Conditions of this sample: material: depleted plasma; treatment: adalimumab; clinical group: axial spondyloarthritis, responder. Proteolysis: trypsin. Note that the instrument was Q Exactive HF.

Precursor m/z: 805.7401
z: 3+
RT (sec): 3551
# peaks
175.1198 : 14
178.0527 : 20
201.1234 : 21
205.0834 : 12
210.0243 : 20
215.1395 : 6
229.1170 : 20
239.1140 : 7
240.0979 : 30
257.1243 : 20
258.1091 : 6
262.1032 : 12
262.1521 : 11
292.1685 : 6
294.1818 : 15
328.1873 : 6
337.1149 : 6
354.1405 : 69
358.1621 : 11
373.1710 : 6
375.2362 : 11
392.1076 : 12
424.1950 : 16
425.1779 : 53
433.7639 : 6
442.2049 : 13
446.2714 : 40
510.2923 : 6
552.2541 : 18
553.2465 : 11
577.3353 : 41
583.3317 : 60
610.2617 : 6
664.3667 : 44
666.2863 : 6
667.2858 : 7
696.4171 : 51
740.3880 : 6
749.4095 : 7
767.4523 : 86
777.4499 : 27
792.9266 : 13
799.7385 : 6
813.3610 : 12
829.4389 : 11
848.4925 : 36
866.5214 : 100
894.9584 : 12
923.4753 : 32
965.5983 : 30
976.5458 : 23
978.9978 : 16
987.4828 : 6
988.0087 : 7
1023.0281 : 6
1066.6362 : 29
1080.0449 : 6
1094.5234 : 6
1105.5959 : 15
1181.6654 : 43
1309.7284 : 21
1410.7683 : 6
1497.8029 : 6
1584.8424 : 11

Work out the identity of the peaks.
175.12 y1 +R; 262.15 y2 +S; 375.24 y3 +L; 446.27 y4 +A; 583.33 y5 +H; 292.17 y5^2+; 696.42 y6 +L; 767.45 y7 +A; 866.52 y8 +V; 433.76 y8^2+; 965.60 y9 +V; 1066.64 y10 +T; 1181.67 y11 +D; 1309.73 y12 +Q; 1410.77 y13 +T; 1497.80 y14 +S; 749.41 y14^2+; 1584.84 y15 +S; 792.93 y15^2+; 894.96 y17^2+ +GF; 923.48 y18^2+ +G; 1023.03 y20^2+ +AQ; 1080.04 y21^2+ +N; 257.12 b2 +QQ; 442.20 b4 +NA; 979.00 y19-NH3^2+; 239.11 b2-H2O; 240.10 b2-NH3; 354.14 b3-NH3; 424.20 b4-H2O; 425.18 b4-NH3; 552.25 b5-H2O; 610.26 b6-NH3; 667.29 b7-NH3; 813.36 b8-H2O; 799.74 prec-H2O^3+; 201.12 internal TV

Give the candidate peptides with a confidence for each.
QQNAQGGFSSTQDTVVALHALSR [99%]
Likely interfering peptide: LEDM(+15.99)EQALSPSVFK (2+, m/z 805.40): 294.18 y2; 358.16 b3; 577.34 y5; 664.37 y6; 777.45 y7; 848.49 y8; 976.55 y9; 1105.60 y10